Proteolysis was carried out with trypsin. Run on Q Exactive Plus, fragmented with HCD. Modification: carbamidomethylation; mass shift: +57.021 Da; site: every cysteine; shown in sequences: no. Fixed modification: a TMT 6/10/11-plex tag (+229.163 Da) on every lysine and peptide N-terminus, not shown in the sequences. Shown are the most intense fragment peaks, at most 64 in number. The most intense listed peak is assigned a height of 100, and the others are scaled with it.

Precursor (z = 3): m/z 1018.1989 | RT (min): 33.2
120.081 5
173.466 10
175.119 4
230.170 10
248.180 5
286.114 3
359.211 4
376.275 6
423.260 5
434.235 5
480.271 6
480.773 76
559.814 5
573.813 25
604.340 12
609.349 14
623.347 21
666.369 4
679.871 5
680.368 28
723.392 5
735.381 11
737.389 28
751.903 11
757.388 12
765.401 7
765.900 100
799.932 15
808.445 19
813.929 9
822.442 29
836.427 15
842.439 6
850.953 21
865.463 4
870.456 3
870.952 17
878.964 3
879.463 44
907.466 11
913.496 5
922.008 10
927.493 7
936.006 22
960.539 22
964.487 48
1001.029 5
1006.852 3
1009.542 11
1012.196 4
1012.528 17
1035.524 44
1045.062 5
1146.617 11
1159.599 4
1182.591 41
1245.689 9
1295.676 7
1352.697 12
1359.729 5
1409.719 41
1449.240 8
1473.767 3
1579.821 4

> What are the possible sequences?
EKEDWVNNGIGGLFAGATMGLTTGR
Confidence: very strong

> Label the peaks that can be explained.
{"immonium F": 120.081, "y1": 175.119, "cleaved tag": 230.170, "int(NNG)": 286.114, "b1": 359.211, "b3^2+": 423.260, "y4": 434.235, "b4^2+": 480.773, "b5^2+": 573.813, "y6": 604.340, "b6^2+": 623.347, "b7^2+": 680.368, "y7": 735.381, "b8^2+": 737.389, "b9-17^2+": 757.388, "b9^2+": 765.900, "b10-17^2+": 813.929, "b10^2+": 822.442, "y8": 836.427, "b11-17^2+": 842.439, "b11^2+": 850.953, "b12-18^2+": 870.456, "b12-17^2+": 870.952, "b12^2+": 879.463, "y9": 907.466, "b13-17^2+": 927.493, "b13^2+": 936.006, "b4": 960.539, "y10": 964.487, "b14-17^2+": 1001.029, "b14^2+": 1009.542, "precursor-18^3+": 1012.196, "precursor-17^3+": 1012.528, "y11": 1035.524, "b15^2+": 1045.062, "b5": 1146.617, "y12": 1182.591, "b6": 1245.689, "y13": 1295.676, "y14": 1352.697, "b7": 1359.729, "y15": 1409.719, "b8": 1473.767, "y17": 1579.821}

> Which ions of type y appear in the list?
y1, y4, y6, y7, y8, y9, y10, y11, y12, y13, y14, y15 and y17.

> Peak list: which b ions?
b1, b3, b4, b5, b6, b7, b8, b9, b10, b11, b12, b13, b14 and b15.

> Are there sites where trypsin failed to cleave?
1 altogether: after K2.

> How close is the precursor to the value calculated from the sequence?
The error is -3.4 ppm relative to the theoretical m/z of 1018.2024.